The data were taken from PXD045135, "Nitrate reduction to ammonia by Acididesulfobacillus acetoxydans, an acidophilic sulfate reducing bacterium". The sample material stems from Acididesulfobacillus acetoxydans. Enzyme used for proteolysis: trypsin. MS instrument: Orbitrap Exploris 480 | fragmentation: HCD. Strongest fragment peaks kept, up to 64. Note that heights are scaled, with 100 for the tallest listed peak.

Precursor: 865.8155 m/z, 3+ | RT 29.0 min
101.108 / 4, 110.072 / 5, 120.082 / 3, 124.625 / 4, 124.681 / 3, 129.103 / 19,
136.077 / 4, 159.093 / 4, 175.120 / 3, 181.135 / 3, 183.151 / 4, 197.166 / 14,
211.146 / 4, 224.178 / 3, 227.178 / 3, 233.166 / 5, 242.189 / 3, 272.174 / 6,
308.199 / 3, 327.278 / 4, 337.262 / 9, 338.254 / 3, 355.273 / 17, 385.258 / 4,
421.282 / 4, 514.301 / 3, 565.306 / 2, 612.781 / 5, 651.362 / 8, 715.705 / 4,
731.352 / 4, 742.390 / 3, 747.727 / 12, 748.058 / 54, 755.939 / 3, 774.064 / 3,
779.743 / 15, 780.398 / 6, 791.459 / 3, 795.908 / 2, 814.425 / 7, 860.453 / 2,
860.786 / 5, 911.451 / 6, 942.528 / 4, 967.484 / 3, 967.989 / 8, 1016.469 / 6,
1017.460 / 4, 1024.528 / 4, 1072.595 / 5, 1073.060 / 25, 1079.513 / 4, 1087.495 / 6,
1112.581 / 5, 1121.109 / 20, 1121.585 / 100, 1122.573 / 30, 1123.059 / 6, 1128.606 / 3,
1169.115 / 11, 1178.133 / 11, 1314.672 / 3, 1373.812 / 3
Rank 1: KLLPPIITENYGQWKYHEIPR
Certainty: 99%
Modified residues: none; Monoisotopic mass: 2594.4009 Da; Bond coverage: 12 of 20; From protein: Sulfite reductase (NADPH) (DEACI_0669, A0A8S0X3E4); Protein positions: 13-33; Residues the ladder does not order: K1-L2, P4-I6, I7-E9, N10-Q13
Matched peaks:
- 355.273: b3
- 747.727: y18^3
- 1169.115: y19-NH3^2
- 337.262: b3-H2O
- 651.362: y5
- 814.425: y6
- 272.174: y2
- 1112.581: y18-NH3^2
- 110.072: immonium H
- 327.278: a3
- 385.258: y3
- 101.108: a1
- 421.282: int LLPP
- 136.077: immonium Y
- 942.528: y7
- 159.093: immonium W
- 1128.606: y8
- 175.120: y1
- 308.199: int LPP
- 967.484: y15^2
- 514.301: y4
- 242.189: b2
- 224.178: b2-H2O
- 795.908: y12^2